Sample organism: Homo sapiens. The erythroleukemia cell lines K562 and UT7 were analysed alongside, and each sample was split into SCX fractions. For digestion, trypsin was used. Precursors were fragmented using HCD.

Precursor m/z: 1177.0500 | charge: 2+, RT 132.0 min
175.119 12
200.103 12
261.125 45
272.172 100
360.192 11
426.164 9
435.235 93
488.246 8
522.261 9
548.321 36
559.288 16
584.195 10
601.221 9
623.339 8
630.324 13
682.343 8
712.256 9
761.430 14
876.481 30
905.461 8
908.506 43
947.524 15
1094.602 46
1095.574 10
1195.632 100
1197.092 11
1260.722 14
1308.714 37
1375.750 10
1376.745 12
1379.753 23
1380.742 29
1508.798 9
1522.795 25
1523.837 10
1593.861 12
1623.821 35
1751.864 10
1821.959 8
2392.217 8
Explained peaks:
- y1 +R, 175.12
- y2 +P, 272.17
- y3 +Y, 435.24
- y4 +I, 548.32
- y6 +NV, 761.43
- y7 +F, 908.51
- y9 +TW, 1195.63
- y10 +I, 1308.71
- y11 +A, 1379.75
- y12 +E, 1508.80
- y13 +D, 1623.82
- y14 +Q, 1751.86
- b6, 601.22
- b6-NH3, 584.20
- b7-NH3, 712.26
- internal YP, 261.13
First choice: DEGGNQQDEAITWFNVIYPR selected as M+1
Confidence: good
Chemical formula: C104H150N28O35; Theoretical neutral mass: 2351.0818 Da; Protein match: Bifunctional arginine demethylase and lysyl-hydroxylase JMJD6 (JMJD6, Q6NYC1); Protein positions: 223-242; Species: Homo sapiens